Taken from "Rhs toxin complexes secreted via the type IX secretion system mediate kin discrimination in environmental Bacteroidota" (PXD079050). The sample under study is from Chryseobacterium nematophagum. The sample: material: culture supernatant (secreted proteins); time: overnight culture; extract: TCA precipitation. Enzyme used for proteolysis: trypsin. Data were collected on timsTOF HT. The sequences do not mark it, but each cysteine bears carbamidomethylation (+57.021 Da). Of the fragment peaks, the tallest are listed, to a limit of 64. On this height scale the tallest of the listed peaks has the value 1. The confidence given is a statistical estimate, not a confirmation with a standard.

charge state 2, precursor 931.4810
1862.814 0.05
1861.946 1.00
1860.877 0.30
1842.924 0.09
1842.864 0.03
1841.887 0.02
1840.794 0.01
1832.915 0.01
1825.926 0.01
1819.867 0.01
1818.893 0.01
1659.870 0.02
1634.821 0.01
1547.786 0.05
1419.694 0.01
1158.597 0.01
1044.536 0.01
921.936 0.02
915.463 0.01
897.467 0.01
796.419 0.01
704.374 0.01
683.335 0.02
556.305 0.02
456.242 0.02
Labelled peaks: 683.34 y6+, 796.42 y7+ +L, 897.47 y8+ +T, 1044.54 y9+ +F, 1419.69 y12+ +NFN, 1547.79 y13+ +K, 704.37 b6+, 1861.95 precursor+
Rank 1: NSIKNFNFTLGTSYQK [90%]
PTMs: none
Formula: C84H128N22O26
Monoisotopic mass: 1860.9370 Da
Share of listed intensity explained: 63%
Backbone bonds with an ion: 7 of 15
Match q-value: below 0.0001
Neutral mass: 1860.947 Da
Order taken from the database: N1-I3, N5-F6, G11-K16